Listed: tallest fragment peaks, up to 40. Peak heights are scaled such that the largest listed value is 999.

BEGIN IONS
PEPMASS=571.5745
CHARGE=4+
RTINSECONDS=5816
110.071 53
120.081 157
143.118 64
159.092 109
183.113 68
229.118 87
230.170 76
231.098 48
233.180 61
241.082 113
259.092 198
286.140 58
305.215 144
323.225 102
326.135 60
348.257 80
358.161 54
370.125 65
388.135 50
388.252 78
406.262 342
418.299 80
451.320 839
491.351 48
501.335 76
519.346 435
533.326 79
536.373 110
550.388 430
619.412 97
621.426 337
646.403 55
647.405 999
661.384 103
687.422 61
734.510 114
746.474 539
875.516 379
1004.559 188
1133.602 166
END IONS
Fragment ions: 451.320 -> y1, 550.388 -> y2, 621.426 -> y3, 734.510 -> y4, 406.262 -> b1, 519.346 -> b2, 647.405 -> b3, 746.474 -> b4, 875.516 -> b5, 1004.559 -> b6, 1133.602 -> b7, 501.335 -> b2-H2O, 491.351 -> a2, 619.412 -> a3, 229.118 -> internal VE, 231.098 -> internal EE-CO, 241.082 -> internal EE-H2O, 259.092 -> internal EE, 286.140 -> internal VDA, 358.161 -> internal VEE, 370.125 -> internal EEE-H2O, 388.135 -> internal EEE, 305.215 -> cleaved tag
Proposed peptide: [+304.2071]-TLQVEEEVDAMLAVK[+304.2071] (near certain, 99%)
PTMs: a TMTpro tag on the N-terminus and a TMTpro tag on K15 | Molecular formula: C88[13C]14H173N19[15N]4O32S | Precursor error: +0.0 ppm | Explained intensity: 81% | Cleavages seen: 11 of 14 | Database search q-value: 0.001 | Organism: Rattus norvegicus | Order not fixed by the main ion series: V8-M11

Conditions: The sample originates from Rattus norvegicus. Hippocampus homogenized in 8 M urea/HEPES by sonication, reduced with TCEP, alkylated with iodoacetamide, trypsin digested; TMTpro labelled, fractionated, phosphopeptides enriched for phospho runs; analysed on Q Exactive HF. Experimental condition: material: hippocampus; time: aged (70 weeks old at start); tmt mix: ethanol gavage and water gavage rats; fraction: 20. Digest: trypsin. The peptides were measured on Q Exactive HF.